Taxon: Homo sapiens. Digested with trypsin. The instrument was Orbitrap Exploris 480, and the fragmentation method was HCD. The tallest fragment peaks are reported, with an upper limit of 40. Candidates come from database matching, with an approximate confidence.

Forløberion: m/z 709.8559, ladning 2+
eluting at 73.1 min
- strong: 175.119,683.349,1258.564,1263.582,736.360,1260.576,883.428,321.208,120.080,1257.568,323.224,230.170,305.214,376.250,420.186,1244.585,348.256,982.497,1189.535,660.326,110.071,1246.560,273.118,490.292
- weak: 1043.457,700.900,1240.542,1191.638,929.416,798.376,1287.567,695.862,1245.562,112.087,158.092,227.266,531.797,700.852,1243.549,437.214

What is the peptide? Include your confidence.
[+304.2071]-ANMDFVFDR
Confidence: secure, 99%

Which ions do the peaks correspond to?
112.087 is immonium R-NH3, 120.080 is immonium F, 158.092 is y1-NH3, 175.119 is y1, 273.118 is y2-NH3, 305.214 is whole tag, 348.256 is a1, 376.250 is b1, 420.186 is y3-NH3, 437.214 is y3, 490.292 is b2, 683.349 is y5, 700.852 is prec-H2O^2+, 736.360 is b4, 798.376 is y6, 883.428 is b5, 929.416 is y7, 982.497 is b6, 1043.457 is y8, 1244.585 is b8

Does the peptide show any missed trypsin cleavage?
No, none.

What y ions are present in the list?
y1, y3, y5, y6, y7 and y8.

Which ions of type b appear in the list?
b1, b2, b4, b5, b6 and b8.